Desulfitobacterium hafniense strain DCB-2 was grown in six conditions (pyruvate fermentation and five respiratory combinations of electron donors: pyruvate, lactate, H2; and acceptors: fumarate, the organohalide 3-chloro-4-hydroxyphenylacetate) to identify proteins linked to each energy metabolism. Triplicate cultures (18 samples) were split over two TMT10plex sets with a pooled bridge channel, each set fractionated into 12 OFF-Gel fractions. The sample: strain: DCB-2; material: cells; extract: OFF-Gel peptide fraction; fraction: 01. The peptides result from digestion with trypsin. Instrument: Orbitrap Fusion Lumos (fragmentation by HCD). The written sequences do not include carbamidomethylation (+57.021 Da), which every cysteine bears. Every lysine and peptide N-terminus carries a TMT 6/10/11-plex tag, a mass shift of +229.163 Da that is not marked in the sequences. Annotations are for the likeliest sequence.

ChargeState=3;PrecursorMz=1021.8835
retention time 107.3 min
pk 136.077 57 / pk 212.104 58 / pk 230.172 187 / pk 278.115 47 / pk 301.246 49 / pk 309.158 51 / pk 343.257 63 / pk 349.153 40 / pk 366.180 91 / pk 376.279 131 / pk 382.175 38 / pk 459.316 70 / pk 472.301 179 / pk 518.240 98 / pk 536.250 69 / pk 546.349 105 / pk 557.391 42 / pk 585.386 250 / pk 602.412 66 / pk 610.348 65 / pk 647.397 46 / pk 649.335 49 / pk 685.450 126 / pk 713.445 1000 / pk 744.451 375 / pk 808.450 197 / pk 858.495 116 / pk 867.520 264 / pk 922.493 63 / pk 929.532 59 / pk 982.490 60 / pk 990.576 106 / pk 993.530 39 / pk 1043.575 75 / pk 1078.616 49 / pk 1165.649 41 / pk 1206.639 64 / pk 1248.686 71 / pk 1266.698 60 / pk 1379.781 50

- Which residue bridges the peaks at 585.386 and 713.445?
  The peaks are 128.059 apart, matching glutamine (Q) with residue mass 128.059.

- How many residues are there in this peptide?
  The peptide is 25 residues long.

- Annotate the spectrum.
    376.279 y1 +K
  610.348 y3 +SM(ox)
  808.450 y5 +PT
  922.493 y6 +N
  993.530 y7 +A
  343.257 b1 +L
  472.301 b2 +E
  585.386 b3 +L
  713.445 b4 +Q
  867.520 b6 +PG
  1078.616 b9 +PGG
  1165.649 b10 +S
  1266.698 b11 +T
  1379.781 b12 +L
  459.316 y2-CH4SO
  546.349 y3-CH4SO
  647.397 y4-CH4SO
  744.451 y5-CH4SO
  858.495 y6-CH4SO
  929.532 y7-CH4SO
  1043.575 y8-CH4SO
  1206.639 y9-CH4SO
  1248.686 b11-H2O
  557.391 a3
  685.450 a4
  212.104 int NP
  278.115 int YN
  309.158 int PGPG
  349.153 int YNA
  366.180 int PGPGG
  136.077 Imm-Y
  230.172 cleaved tag

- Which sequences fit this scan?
  1) LELQPGPGGSTLISDVYNANPTSM(ox)K (99%)